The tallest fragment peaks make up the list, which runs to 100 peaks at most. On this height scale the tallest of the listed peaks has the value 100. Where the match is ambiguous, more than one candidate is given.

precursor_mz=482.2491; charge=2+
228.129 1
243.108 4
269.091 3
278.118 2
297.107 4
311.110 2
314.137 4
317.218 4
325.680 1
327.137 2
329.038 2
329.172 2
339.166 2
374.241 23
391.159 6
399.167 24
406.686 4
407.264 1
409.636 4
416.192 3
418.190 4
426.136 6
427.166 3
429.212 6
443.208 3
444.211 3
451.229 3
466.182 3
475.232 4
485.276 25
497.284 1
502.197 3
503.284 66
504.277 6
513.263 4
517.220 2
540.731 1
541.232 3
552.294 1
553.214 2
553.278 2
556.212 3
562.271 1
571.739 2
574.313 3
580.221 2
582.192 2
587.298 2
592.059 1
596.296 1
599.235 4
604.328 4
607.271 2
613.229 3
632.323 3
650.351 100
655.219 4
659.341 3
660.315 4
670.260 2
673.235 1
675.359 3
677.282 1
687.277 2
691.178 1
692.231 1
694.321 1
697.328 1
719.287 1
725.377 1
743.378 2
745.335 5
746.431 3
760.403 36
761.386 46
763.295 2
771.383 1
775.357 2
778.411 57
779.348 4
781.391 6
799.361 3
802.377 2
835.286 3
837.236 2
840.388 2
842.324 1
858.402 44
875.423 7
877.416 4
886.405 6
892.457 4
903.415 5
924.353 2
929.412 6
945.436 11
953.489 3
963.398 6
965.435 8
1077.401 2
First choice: ANQFEGGIK (prob. 99%)
Mods: none | Molecular formula: C42H66N12O14 | Calculated mass: 962.4821 Da | Share of listed intensity explained: 54% | Bonds covered: 6 of 8 | Precursor neutral mass: 962.484 Da | Residues whose order the peaks leave open: G7-K9
Fragment ions: 243.108 internal NQ, 317.218 y3, 325.680 y6^2+, 374.241 y4, 443.208 b4-18, 485.276 y5-18, 503.284 y5, 650.351 y6, 687.277 b7-17, 760.403 y7-18, 761.386 y7-17, 778.411 y7, 875.423 y8-17, 892.457 y8

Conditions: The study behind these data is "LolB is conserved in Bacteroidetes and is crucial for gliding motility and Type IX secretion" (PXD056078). Organism of origin: Flavobacterium johnsoniae. enzyme=trypsin. The instrument was timsTOF Pro.